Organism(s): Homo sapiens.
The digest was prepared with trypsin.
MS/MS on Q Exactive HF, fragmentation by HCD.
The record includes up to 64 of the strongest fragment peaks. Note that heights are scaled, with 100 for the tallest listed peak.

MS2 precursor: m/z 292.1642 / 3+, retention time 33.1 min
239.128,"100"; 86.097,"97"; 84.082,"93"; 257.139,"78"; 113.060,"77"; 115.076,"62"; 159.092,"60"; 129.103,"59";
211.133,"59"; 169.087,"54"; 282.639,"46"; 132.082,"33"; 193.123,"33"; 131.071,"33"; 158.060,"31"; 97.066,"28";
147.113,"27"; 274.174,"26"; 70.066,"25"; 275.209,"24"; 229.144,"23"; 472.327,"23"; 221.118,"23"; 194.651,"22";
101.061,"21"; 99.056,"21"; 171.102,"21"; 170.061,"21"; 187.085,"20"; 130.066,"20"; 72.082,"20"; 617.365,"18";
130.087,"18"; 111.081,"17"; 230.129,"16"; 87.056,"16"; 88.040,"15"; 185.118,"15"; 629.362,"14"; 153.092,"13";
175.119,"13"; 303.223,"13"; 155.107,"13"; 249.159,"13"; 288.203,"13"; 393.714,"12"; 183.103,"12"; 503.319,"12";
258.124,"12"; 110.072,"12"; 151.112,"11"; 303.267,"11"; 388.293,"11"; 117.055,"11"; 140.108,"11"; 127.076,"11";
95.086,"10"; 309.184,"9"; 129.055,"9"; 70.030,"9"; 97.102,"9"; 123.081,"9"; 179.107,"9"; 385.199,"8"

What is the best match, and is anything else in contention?
AWNDIKK
Certainty: very strong

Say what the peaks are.
147.113 [y1], 275.209 [y2], 388.293 [y3], 194.651 [y3(2+)], 503.319 [y4], 617.365 [y5], 309.184 [y5(2+)], 258.124 [b2], 129.103 [y1-H2O], 130.087 [y1-NH3], 393.714 [y6-NH3(2+)], 230.129 [a2], 84.082 [imm(K-NH3)], 86.097 [imm(L/I)], 87.056 [imm(N)], 88.040 [imm(D)], 159.092 [imm(W)]

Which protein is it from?
Large ribosomal subunit protein uL4 (RPL4, P36578), residues 176 to 182.